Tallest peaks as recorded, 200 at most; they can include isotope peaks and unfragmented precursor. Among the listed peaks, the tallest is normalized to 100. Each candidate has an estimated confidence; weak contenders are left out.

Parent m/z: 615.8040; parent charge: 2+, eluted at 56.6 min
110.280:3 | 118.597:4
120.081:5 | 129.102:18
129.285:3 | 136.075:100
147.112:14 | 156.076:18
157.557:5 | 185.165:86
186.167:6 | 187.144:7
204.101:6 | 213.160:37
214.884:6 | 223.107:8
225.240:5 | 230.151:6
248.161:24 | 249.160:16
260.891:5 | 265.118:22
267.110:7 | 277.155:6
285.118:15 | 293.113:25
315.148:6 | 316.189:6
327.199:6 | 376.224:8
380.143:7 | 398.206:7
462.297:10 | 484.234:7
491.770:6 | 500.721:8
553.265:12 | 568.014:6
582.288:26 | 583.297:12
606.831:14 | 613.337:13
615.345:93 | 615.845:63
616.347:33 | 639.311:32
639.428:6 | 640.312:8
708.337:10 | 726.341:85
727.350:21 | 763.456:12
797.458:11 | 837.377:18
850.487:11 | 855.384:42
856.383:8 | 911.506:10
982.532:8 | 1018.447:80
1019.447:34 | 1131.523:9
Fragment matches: 147.112 y1, 1018.447 y9, 213.160 b2, 376.224 b3, 855.384 b7, 129.102 y1-H2O, 500.721 y9-H2O^2+, 837.377 b7-H2O, 185.165 a2, 136.075 imm Y, 186.167 a2 13C, 856.383 b7 13C, 1019.447 y9 13C
Candidate: LVYDYSNTGAK
Certainty: 0.90
Not ruled out: n/a
Molecular formula: C55H83N13O19 | Monoisotopic mass: 1229.5928 Da | Precursor error: +0.5 ppm | Share of listed intensity explained: 38% | Bonds covered: 4 of 10 | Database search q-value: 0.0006 | Observed mass: 1229.593 Da

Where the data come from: The sample originates from Arabidopsis thaliana. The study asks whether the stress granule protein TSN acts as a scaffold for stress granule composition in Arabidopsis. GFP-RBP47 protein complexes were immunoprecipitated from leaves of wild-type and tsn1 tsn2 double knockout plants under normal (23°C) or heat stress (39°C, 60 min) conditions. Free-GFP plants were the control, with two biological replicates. Experimental condition: material: leaf; extract: anti-GFP immunoprecipitate, on-bead tryptic digest. Digested with trypsin. The peptides were measured on LTQ Orbitrap.